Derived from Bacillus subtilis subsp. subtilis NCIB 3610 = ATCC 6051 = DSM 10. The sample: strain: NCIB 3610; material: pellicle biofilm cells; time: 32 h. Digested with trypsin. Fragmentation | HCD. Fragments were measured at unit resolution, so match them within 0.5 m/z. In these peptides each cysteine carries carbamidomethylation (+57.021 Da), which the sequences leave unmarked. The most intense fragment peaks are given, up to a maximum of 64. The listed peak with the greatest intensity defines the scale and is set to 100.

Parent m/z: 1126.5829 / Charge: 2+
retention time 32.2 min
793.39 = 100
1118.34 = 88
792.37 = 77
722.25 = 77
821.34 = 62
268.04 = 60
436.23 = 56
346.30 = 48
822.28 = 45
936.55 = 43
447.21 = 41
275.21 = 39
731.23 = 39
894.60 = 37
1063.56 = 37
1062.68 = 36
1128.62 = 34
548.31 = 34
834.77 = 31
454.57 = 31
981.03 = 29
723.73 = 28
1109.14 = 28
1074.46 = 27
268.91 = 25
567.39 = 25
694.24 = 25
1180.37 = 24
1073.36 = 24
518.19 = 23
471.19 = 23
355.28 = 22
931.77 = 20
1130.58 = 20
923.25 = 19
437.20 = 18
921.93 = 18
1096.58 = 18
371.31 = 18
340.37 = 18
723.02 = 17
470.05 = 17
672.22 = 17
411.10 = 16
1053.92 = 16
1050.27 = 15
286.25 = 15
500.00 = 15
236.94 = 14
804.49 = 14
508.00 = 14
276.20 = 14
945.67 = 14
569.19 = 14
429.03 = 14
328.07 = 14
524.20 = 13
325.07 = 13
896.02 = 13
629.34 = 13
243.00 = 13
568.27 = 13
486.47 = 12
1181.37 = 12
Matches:
1) ITALSVHVHDEEEPFTTAKK, 0.99
Mods: none
Chemical formula: C100H158N26O33
Error: +1.2 ppm
Share of listed intensity explained: 44%
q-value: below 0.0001
Source protein: Uncharacterized protein YvlB (yvlB, O34628)
Residues: 40-59
Organism: Bacillus subtilis
Measured neutral mass: 2251.151 Da
What each peak is: 793.39 -> a8, 1118.34 -> precursor-NH3++, 792.37 -> y7, 722.25 -> b7, 821.34 -> b8, 268.04 -> b3-H2O, 346.30 -> y3, 447.21 -> y4, 275.21 -> y2, 548.31 -> y5, 834.77 -> y14++, 567.39 -> b6-H2O, 694.24 -> a7, 1073.36 -> b10, 371.31 -> a4, 1050.27 -> y9, 286.25 -> b3, 328.07 -> y3-H2O, 486.47 -> b5